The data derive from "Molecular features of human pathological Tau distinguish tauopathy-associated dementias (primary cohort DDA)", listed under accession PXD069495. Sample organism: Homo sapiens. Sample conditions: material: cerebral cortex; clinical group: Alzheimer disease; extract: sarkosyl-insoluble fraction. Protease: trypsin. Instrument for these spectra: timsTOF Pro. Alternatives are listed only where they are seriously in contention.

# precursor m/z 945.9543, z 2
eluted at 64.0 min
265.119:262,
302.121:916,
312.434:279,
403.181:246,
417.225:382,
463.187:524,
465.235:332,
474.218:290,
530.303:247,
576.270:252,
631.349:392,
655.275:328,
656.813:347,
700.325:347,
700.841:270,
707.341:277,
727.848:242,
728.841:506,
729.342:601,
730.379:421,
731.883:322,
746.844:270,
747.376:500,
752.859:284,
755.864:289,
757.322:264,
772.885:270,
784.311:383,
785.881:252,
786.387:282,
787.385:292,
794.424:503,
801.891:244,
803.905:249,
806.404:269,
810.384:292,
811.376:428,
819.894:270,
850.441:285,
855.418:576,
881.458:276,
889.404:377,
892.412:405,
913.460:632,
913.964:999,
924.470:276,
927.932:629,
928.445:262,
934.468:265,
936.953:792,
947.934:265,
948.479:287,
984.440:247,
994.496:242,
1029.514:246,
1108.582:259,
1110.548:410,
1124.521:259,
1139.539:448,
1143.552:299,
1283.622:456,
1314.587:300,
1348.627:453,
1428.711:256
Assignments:
417.225 → y3 +QNR
530.303 → y4 +I
631.349 → y5 +T
794.424 → y6 +Y
1139.539 → y9 +SEE
265.119 → b2 +TY
465.235 → b4 +SI
936.953 → parent-H2O²⁺
Interpretation: TYSILC[Propionamide]SEEYTIQNR
Est. probability: 0.90
Calculated mass: 1889.8829 Da; Error: +5.9 ppm; Intensity explained: 14%; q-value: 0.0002; Protein match: Cohesin subunit SA-1 (STAG1, Q8WVM7); Organism: Homo sapiens; Residues the ladder does not order: T1-Y2, S3-I4, L5-C6, S7-E9, Q13-R15